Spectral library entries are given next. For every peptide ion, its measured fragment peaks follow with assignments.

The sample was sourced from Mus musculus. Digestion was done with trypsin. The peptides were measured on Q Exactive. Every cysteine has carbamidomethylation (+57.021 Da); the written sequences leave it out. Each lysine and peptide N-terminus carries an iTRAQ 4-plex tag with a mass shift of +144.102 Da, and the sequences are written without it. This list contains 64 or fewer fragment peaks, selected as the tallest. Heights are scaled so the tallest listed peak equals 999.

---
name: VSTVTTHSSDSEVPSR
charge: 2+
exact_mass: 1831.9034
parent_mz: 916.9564
mz: [110.071, 112.087, 145.108, 158.092, 175.119, 183.149, 211.143, 216.182, 244.177, 245.124, 259.151, 262.150, 291.214, 298.176, 310.212, 331.210, 342.177, 344.206, 346.185, 359.203, 388.232, 396.236, 404.263, 413.225, 414.246, 415.278, 432.257, 443.273, 458.273, 487.299, 503.331, 513.315, 528.325, 531.325, 539.296, 554.329, 556.320, 556.354, 557.364, 571.357, 614.364, 627.394, 655.390, 658.388, 674.346, 697.400, 715.413, 724.412, 742.424, 755.404, 759.451, 760.440, 772.437, 856.506, 876.405, 881.495, 886.523, 898.523, 899.514, 963.437, 1100.498, 1201.547, 1302.593, 1589.737]
ab: [133, 79, 387, 97, 653, 68, 107, 168, 205, 121, 232, 179, 100, 80, 123, 76, 291, 208, 348, 345, 104, 164, 85, 133, 519, 82, 353, 468, 333, 98, 119, 199, 333, 147, 95, 168, 999, 101, 226, 290, 147, 320, 748, 142, 566, 79, 99, 183, 216, 146, 125, 123, 112, 284, 120, 107, 266, 370, 796, 258, 211, 133, 166, 122]
assignment: ["imm. H", "imm. R-NH3", "whole tag", "y_1-NH3", "y_1", null, null, "a_1", "b_1", "y_2-NH3", null, "y_2", null, null, null, "b_2", "y_3-NH3", null, null, "y_3", null, null, "a_3", null, "b_3-H2O", null, "b_3", null, "y_4", null, "a_4", "b_4-H2O", null, "b_4", null, null, null, null, null, null, "b_5-H2O", null, null, null, "y_6", null, "b_6-H2O", null, null, null, null, null, null, null, "y_8", null, null, null, null, "y_9", "y_10", "y_11", "y_12", "y_15"]
Estimated confidence: 0.99

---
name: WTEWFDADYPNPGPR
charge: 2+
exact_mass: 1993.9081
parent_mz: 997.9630
mz: [110.071, 120.081, 136.075, 138.055, 145.108, 149.585, 149.594, 149.604, 149.615, 149.637, 149.648, 149.658, 149.667, 159.091, 175.118, 178.211, 212.103, 212.138, 228.182, 231.061, 246.157, 255.145, 258.193, 269.161, 291.214, 331.188, 359.241, 366.213, 388.099, 405.260, 409.219, 412.267, 426.245, 431.316, 432.234, 451.243, 458.310, 473.187, 501.182, 523.262, 533.284, 561.278, 572.220, 573.348, 574.351, 620.315, 623.379, 632.774, 637.344, 643.259, 719.365, 736.417, 737.422, 747.358, 765.352, 800.405, 811.360, 926.380, 933.468, 986.470, 1101.497, 1209.604, 1248.563, 1455.222]
ab: [179, 136, 244, 143, 604, 76, 76, 87, 181, 309, 167, 98, 90, 174, 220, 134, 116, 95, 89, 108, 88, 182, 155, 114, 321, 182, 170, 109, 270, 86, 578, 143, 295, 108, 87, 114, 236, 168, 353, 103, 77, 361, 353, 115, 196, 81, 97, 76, 214, 78, 129, 132, 301, 89, 143, 999, 156, 152, 108, 284, 130, 77, 165, 74]
assignment: [null, "imm. F", "imm. Y", null, "whole tag", null, null, null, null, null, null, null, null, "imm. W", "y_1", null, null, null, null, null, null, "y_2-NH3", null, null, null, "b_1", null, null, null, null, "y_4-NH3", null, "y_4", null, "b_2", null, null, null, null, "y_5-NH3", "a_3", "b_3", null, null, null, "y_6-NH3", null, null, "y_6", null, "a_4", null, null, "b_4", null, "y_7", null, null, null, "y_9", "y_10", null, "y_11", null]
Estimated confidence: 0.99

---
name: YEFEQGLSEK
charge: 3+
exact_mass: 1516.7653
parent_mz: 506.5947
mz: [101.071, 102.055, 110.071, 120.081, 129.066, 130.050, 143.118, 145.108, 171.077, 175.119, 186.088, 189.087, 217.082, 228.182, 240.098, 246.193, 258.691, 280.179, 289.213, 291.215, 298.103, 308.173, 316.233, 357.167, 357.248, 357.751, 371.247, 371.748, 402.247, 409.220, 420.258, 437.215, 449.707, 451.246, 453.258, 455.794, 471.269, 489.279, 516.375, 517.275, 517.378, 556.289, 557.341, 566.272, 584.284, 597.291, 620.374, 656.410, 659.385, 677.396, 685.332, 695.315, 712.341, 713.327, 730.353, 742.491, 769.495, 788.428, 841.386, 868.563, 869.491, 880.395, 881.381, 898.407]
ab: [91, 105, 65, 234, 57, 46, 97, 213, 34, 47, 31, 63, 35, 56, 47, 36, 31, 52, 30, 999, 28, 185, 35, 33, 63, 127, 70, 189, 194, 67, 306, 461, 42, 74, 32, 72, 25, 86, 35, 30, 36, 203, 29, 46, 639, 34, 103, 31, 28, 226, 115, 26, 54, 528, 121, 37, 65, 28, 125, 60, 28, 27, 62, 248]
assignment: ["imm. Q", "imm. E", null, "imm. F", null, null, null, "whole tag", null, null, "internal QG", "internal SE-CO", "internal SE", null, null, null, null, "a_1", null, "y_1", null, "b_1", null, null, null, null, null, null, "y_2-H2O", "a_2", "y_2", "b_2", null, null, null, null, null, "y_3-H2O", null, null, null, "a_3", null, "b_3-H2O", "b_3", "y_9-NH3²⁺", "y_4", null, "y_5-H2O", "y_5", "a_4", "b_4-H2O", null, "b_4", null, null, null, "y_6-NH3", "b_5", null, null, "b_6-H2O", "b_6-NH3", "b_6"]
Estimated confidence: 0.99

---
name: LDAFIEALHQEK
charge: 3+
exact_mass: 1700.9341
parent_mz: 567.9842
mz: [102.055, 110.071, 120.081, 133.043, 136.076, 145.108, 155.093, 159.091, 175.119, 183.113, 201.124, 214.118, 216.098, 233.165, 266.124, 291.215, 300.155, 304.653, 312.178, 315.166, 325.673, 334.139, 343.191, 349.198, 373.219, 388.267, 402.246, 411.246, 420.255, 444.257, 448.267, 461.252, 465.293, 517.289, 524.331, 530.307, 531.289, 548.317, 563.331, 580.304, 588.311, 591.326, 606.248, 608.298, 630.375, 650.337, 671.399, 685.375, 693.385, 704.411, 721.274, 721.383, 798.468, 818.469, 820.449, 833.453, 852.365, 856.342, 869.504, 884.337, 903.489, 904.490, 998.540, 1031.405]
ab: [110, 601, 999, 76, 487, 203, 72, 104, 250, 82, 73, 63, 134, 95, 67, 564, 75, 165, 123, 132, 117, 65, 363, 182, 153, 117, 173, 282, 291, 304, 500, 85, 91, 606, 262, 191, 405, 331, 214, 118, 149, 692, 129, 970, 199, 67, 270, 413, 92, 309, 571, 610, 77, 68, 205, 457, 140, 88, 85, 261, 154, 410, 80, 94]
assignment: ["imm. E", "imm. H", "imm. F", null, null, "whole tag", null, null, null, null, null, null, null, null, "internal HQ", "y_1", null, null, null, null, null, "internal DAF", "y_4²⁺", null, "b_2", null, "y_2-H2O", null, "y_2", "b_3", null, null, null, null, null, "y_3-H2O", "y_3-NH3", "y_3", "a_4", null, null, "b_4", null, null, null, null, null, "y_4", null, "b_5", null, null, null, null, null, "b_6", null, null, "y_6", null, null, "b_7", "y_7", null]
Estimated confidence: 0.99